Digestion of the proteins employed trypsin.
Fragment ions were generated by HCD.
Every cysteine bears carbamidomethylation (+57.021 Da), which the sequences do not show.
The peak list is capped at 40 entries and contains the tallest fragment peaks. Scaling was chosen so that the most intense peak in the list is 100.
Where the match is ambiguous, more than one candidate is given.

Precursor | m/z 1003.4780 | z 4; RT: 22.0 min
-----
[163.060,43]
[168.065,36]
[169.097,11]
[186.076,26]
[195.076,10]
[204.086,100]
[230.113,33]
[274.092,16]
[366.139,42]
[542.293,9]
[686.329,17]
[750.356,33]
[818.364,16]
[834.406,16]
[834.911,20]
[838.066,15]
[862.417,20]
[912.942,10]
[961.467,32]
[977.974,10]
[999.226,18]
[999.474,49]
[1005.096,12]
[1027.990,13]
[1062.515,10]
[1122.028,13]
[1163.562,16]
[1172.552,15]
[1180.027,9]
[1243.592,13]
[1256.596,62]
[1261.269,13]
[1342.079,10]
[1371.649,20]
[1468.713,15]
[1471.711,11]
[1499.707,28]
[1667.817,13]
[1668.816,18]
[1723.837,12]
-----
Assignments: int PA (169.097), b2 (230.113), b12 2+ (686.329), b13 2+ (750.356), b7 (818.364), b15 2+ (834.406), b15 2+ M+1 (834.911), y25 3+ (838.066), y17 2+ (862.417), y18 2+ (912.942), y9 (961.467), precursor-NH3 4+ (999.226), precursor-NH3 4+ M+1 (999.474), y20 2+ (1027.990), y10 (1062.515), y22 2+ (1122.028), y11 (1163.562), y23 2+ (1172.552), b11 (1243.592), y25 2+ (1256.596), y36 3+ (1261.269), b12 (1371.649), y14 (1468.713), a13 (1471.711), b13 (1499.707), y17 (1723.837)
Peptide: TQSEESRPQSLQQPATSTTETPASPAHTTPQTQSTSGR
Estimated confidence: fairly confident
Chemical formula: C162H264N52O67
Monoisotopic mass: 4009.8849 Da
Error: -0.5 ppm
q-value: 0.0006
Measured neutral mass: 4009.883 Da
Residues the ladder does not order: T1-Q2, S3-R7, P8-L11, P14-A15, S17-T18, T19-E20, P22-S24, P25-H27, P30-R38